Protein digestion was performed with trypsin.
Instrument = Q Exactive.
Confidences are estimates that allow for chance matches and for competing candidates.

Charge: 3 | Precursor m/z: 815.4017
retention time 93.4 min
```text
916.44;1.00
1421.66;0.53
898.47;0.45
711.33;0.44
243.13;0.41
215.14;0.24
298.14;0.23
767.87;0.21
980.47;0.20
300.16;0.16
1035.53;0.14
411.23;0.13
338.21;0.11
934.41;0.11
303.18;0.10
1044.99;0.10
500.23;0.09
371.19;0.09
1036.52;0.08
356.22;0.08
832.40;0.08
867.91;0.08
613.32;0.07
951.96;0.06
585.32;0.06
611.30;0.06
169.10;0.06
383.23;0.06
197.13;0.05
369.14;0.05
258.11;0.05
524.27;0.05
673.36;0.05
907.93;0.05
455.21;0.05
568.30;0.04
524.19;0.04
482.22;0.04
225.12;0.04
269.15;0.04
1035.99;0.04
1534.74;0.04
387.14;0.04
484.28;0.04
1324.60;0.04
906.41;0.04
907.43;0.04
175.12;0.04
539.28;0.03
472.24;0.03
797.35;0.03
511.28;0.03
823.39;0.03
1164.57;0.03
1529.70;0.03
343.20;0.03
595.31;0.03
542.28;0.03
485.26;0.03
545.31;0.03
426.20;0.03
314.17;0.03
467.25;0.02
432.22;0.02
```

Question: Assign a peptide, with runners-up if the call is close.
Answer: ELLEGAPAELPC(cam)EHPQGALEQR, 99%

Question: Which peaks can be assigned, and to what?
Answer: 169.10 [internal AP]; 175.12 [y1+]; 215.14 [a2+]; 225.12 [b2-H2O+]; 243.13 [b2+]; 258.11 [internal EQ]; 298.14 [internal PAE]; 300.16 [internal LEG]; 303.18 [y2+]; 314.17 [internal AEL]; 338.21 [b3-H2O+]; 356.22 [b3+]; 371.19 [internal LEQ]; 411.23 [internal PAEL]; 432.22 [y3+]; 467.25 [b4-H2O+]; 485.26 [b4+]; 524.19 [internal PC(cam)EH]; 524.27 [b5-H2O+]; 542.28 [b5+]; 545.31 [y4+]; 585.32 [a6+]; 595.31 [b6-H2O+]; 613.32 [b6+]; 673.36 [y6+]; 711.33 [y12++]; 767.87 [y13++]; 823.39 [y14-H2O++]; 832.40 [y14++]; 867.91 [y15++]; 898.47 [y8+]; 906.41 [b17-NH3++]; 907.43 [y16-H2O++]; 907.93 [y16-NH3++]; 916.44 [y16++]; 951.96 [y17++]; 980.47 [y18++]; 1035.53 [y9+]; 1035.99 [y19-H2O++]; 1044.99 [y19++]; 1164.57 [y10+]; 1324.60 [y11+]; 1421.66 [y12+]; 1534.74 [y13+]

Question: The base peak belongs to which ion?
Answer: The ion observed at m/z 916.44 is y16++. It represents the last 16 residues (PAELPCEHPQGALEQR), charge 2+.

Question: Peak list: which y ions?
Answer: y1, y2, y3, y4, y6, y8, y9, y10, y11, y12, y13, y14, y15, y16, y17, y18 and y19.

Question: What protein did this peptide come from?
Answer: Probable non-ribosomal peptide synthetase (PA2402, Q9I179), residues 3813 to 3834.